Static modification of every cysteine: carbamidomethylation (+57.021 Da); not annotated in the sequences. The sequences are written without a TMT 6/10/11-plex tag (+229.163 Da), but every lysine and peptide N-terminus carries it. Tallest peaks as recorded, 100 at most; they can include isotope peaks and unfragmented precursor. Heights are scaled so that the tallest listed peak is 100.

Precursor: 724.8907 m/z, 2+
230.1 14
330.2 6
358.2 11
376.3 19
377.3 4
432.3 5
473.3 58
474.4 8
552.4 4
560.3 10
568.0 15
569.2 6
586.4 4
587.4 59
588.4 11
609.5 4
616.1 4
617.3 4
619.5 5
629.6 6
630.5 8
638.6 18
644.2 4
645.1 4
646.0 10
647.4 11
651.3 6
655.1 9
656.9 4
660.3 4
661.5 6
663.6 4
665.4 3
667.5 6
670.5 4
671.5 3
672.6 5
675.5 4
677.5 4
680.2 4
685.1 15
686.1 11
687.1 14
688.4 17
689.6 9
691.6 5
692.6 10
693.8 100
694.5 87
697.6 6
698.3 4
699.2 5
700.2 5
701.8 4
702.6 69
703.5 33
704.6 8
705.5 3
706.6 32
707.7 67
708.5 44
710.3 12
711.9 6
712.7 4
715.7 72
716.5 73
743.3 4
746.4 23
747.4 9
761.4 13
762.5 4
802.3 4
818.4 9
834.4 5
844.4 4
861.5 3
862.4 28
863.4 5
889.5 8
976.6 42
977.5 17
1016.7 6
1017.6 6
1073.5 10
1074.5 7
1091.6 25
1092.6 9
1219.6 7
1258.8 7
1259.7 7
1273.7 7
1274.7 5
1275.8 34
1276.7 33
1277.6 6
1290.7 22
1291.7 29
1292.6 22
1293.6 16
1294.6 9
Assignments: 330.2 = a1; 358.2 = b1; 376.3 = y1; 377.3 = y1 M+1; 473.3 = b2; 474.4 = b2 M+1; 560.3 = b3; 587.4 = y3; 588.4 = y3 M+1; 647.4 = b4; 670.5 = y4-H2O; 688.4 = y4; 689.6 = y4 M+1; 715.7 = precursor-H2O^2; 743.3 = b5-H2O; 761.4 = b5; 762.5 = b5 M+1; 834.4 = a6; 844.4 = b6-H2O; 862.4 = b6; 863.4 = b6 M+1; 889.5 = y6; 976.6 = y7; 977.5 = y7 M+1; 1073.5 = b8; 1091.6 = y8; 1092.6 = y8 M+1
Ranked matches:
  QDSSNTPNK 99%
Formula: C54[13C]8H103N15[15N]2O22
Bond coverage: 7 of 8
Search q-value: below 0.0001
From protein: Zinc finger protein 518A (ZNF518A, Q6AHZ1)
Position in protein: 799-807
Taxon: Homo sapiens
Residues the ladder does not order: P7-N8

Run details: Organism of origin: Homo sapiens. The proteins had been digested by trypsin. The mass spectrometer used was Orbitrap Fusion, with CID as the fragmentation method. Expect fragment mass errors of up to 0.5 m/z.